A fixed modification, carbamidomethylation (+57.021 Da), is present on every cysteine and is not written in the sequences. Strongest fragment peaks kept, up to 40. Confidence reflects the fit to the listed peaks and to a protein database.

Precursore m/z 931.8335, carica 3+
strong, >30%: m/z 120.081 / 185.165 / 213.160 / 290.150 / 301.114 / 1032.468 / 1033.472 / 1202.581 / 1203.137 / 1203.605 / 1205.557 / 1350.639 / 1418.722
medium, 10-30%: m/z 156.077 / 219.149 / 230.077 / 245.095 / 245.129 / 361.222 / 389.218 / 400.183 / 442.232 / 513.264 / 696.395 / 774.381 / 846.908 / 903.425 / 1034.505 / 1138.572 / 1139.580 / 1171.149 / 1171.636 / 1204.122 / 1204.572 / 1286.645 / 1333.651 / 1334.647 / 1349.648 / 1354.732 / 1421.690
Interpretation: AAFVPTLLEAAYKPSVTPVM(+15.99)TISQDK, tentative
Precursor neutral mass: 2792.479 Da
Peak labels:
1034.505 y9
1418.722 y13
1203.137 y22^2
290.150 b3
389.218 b4
361.222 a4
120.081 immonium F

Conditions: Proteolytic enzyme: trypsin. Spectra were acquired by HCD fragmentation.